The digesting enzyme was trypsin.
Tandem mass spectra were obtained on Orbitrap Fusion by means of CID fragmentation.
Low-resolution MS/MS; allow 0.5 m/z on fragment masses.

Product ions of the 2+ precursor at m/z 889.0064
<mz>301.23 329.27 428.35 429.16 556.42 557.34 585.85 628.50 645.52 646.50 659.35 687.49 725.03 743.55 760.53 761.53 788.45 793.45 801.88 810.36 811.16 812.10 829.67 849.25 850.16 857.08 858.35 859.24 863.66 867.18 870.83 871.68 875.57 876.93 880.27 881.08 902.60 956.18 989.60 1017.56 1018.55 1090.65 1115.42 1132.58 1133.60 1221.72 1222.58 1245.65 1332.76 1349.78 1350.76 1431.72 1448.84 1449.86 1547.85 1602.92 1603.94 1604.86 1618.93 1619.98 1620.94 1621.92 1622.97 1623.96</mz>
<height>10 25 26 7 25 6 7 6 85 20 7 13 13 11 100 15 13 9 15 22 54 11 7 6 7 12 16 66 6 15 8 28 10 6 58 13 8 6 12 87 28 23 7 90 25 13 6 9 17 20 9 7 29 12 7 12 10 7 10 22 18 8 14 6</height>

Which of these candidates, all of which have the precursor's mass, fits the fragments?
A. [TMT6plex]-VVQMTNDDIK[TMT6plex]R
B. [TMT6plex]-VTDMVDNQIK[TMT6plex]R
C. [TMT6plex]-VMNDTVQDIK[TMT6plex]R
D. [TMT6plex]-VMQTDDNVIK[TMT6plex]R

Answer: A ([TMT6plex]-VVQMTNDDIK[TMT6plex]R). b and y ion matches: 20 for A, 8 for B, 11 for C and 10 for D.

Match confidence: near certain, 99%
Ions assigned: 645.52 = y3 | 760.53 = y4 | 875.57 = y5 | 989.60 = y6 | 1090.65 = y7 | 1221.72 = y8 | 1349.78 = y9 | 1448.84 = y10 | 725.03 = y10^2 | 329.27 = b1 | 428.35 = b2 | 556.42 = b3 | 687.49 = b4 | 788.45 = b5 | 902.60 = b6 | 1017.56 = b7 | 1132.58 = b8 | 1245.65 = b9 | 1602.92 = b10 | 628.50 = y3-NH3 | 743.55 = y4-NH3 | 1332.76 = y9-NH3 | 1431.72 = y10-NH3 | 1115.42 = b8-NH3 | 301.23 = a1 | 659.35 = a4 | 880.27 = precursor-H2O^2 | 429.16 = b2 13C | 557.34 = b3 13C | 646.50 = y3 13C | 761.53 = y4 13C | 1018.55 = b7 13C | 1133.60 = b8 13C | 1222.58 = y8 13C | 1350.76 = y9 13C | 1449.86 = y10 13C | 1603.94 = b10 13C